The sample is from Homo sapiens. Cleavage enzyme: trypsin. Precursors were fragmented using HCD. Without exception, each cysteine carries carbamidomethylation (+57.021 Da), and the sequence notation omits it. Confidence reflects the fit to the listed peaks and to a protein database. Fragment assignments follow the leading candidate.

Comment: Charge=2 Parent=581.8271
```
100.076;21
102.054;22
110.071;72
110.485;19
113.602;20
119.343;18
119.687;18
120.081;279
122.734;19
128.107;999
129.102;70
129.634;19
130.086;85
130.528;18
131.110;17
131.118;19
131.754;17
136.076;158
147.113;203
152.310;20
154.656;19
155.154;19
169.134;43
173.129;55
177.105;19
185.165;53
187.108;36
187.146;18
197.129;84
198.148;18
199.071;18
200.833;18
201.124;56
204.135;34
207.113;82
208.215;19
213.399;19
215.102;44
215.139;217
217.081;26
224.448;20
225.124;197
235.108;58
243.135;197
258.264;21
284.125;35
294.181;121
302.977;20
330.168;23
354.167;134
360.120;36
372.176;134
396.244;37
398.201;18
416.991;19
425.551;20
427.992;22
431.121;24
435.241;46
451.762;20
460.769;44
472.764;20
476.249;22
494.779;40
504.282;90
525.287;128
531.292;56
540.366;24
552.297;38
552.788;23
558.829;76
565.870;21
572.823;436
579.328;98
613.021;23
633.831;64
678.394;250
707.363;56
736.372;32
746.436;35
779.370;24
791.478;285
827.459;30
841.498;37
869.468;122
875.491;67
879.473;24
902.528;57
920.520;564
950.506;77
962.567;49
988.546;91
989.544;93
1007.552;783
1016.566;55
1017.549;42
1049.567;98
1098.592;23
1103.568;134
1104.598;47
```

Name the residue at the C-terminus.
Residue: lysine (K).

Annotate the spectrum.
| m/z | ion |
|---|---|
| 147.113 | y1 |
| 294.181 | y2 |
| 579.328 | y4 |
| 678.394 | y5 |
| 791.478 | y6 |
| 396.244 | y6++ |
| 920.520 | y7 |
| 460.769 | y7++ |
| 1007.552 | y8 |
| 504.282 | y8++ |
| 243.135 | b2 |
| 372.176 | b3 |
| 869.468 | b7 |
| 435.241 | b7++ |
| 129.102 | y1-H2O |
| 130.086 | y1-NH3 |
| 451.762 | y7-H2O++ |
| 989.544 | y8-H2O |
| 225.124 | b2-H2O |
| 354.167 | b3-H2O |
| 128.107 | a1 |
| 215.139 | a2 |
| 572.823 | prec-H2O++ |
| 199.071 | int(SE-H2O) |
| 217.081 | int(SE) |
| 330.168 | int(SEI) |
| 102.054 | Imm-E |
| 120.081 | Imm-F |

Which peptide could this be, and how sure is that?
(+42.01)-LSEIVREFK
Conf.: 99%

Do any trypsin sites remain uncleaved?
1 in total, after R6.

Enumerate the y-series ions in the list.
y1, y2, y4, y5, y6, y7 and y8.

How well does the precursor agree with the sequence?
Since the calculated m/z is 581.8270, the error works out to +0.2 ppm.

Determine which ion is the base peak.
m/z 128.107 represents a1, namely the first residue (L), charge 1+, minus CO.